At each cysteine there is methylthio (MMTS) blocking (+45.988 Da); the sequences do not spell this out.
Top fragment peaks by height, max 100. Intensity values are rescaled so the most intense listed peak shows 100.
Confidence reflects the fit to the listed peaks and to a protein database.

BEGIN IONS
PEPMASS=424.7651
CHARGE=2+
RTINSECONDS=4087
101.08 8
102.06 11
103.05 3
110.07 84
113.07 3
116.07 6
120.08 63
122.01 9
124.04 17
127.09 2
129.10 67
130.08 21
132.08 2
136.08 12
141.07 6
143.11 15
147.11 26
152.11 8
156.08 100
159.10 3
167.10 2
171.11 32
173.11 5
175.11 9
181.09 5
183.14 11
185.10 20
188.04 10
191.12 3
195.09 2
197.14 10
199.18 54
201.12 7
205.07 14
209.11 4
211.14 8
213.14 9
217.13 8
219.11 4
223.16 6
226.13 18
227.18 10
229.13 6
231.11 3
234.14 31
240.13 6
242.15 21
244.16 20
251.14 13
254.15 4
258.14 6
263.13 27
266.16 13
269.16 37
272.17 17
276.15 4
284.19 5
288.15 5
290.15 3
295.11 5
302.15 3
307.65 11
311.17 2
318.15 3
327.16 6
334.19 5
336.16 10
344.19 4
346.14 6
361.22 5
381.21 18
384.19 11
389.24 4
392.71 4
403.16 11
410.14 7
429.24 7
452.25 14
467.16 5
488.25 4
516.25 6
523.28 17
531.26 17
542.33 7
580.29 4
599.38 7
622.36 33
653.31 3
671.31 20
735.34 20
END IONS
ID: IIVAAFSK, firm, 99%
Formula: C41H69N9O10; Theoretical neutral mass: 847.5167 Da; Precursor error: -1.3 ppm; Matched intensity: 22%; Bond coverage: 6 of 7; Observed mass: 847.516 Da; Order not shown by the fragments: none
Peak identities:
imm. F	120.08
y1-18	129.10
y1	147.11
y2	234.14
y3	381.21
y4	452.25
y5	523.28
y6	622.36

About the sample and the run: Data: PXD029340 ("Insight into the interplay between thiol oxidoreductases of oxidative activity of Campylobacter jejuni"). This one is from Campylobacter jejuni subsp. jejuni 81116. Conditions of this sample: strain: 81116; genome: CP000814; material: cells; extract: periplasmic proteins (osmotic shock, TCA precipitation); medium: BHI with 5% fetal bovine serum; time: 16-18 h; setting: microaerobic, 37 °C. Protease: trypsin. Mass spectrometer: Q Exactive.